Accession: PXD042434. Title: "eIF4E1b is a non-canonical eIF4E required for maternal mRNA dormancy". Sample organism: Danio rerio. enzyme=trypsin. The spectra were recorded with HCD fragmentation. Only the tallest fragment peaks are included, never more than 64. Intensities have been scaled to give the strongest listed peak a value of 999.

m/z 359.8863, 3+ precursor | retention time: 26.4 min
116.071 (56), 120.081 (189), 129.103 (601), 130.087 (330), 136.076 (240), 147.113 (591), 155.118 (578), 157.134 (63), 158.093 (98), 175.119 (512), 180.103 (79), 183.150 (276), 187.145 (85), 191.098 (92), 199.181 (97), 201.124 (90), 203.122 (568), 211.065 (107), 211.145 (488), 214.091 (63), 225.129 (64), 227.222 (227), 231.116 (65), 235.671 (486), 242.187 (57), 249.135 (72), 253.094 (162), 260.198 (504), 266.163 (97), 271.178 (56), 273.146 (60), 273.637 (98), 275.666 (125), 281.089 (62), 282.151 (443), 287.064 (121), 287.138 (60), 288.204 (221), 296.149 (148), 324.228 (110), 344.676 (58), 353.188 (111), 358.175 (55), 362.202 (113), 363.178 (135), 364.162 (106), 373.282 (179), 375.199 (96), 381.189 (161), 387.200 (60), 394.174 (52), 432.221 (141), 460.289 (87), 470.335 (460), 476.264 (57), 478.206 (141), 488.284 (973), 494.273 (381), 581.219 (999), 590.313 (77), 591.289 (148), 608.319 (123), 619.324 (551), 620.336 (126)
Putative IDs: {"KHDLNPLIK": "99%"}
Mods: none | Chemical formula: C49H84N14O13 | Calculated mass: 1076.6342 Da | Precursor error: +2.6 ppm | Bonds covered: 7 of 8 | Protein match: Cation-independent mannose 6-phosphate receptor (igf2r, Q2TTK0) | Neutral mass: 1076.637 Da | Stretches of unproven order: K1-H2
Fragment annotation:
y1-18 129.103
y1 147.113
y2 260.198
y4^2 235.671
y4 470.335
b4 494.273
y1-17 130.087
y3 373.282
b3 381.189
b5-17^2 296.149
b5-17 591.289
b3-18 363.178
b5 608.319
b6^2 353.188
internal PLI 324.228
b3-17 364.162
b2 266.163
b3^2 191.098
y3^2 187.145
b2-17 249.135
b6-17^2 344.676
y2-18 242.187
b4-18 476.264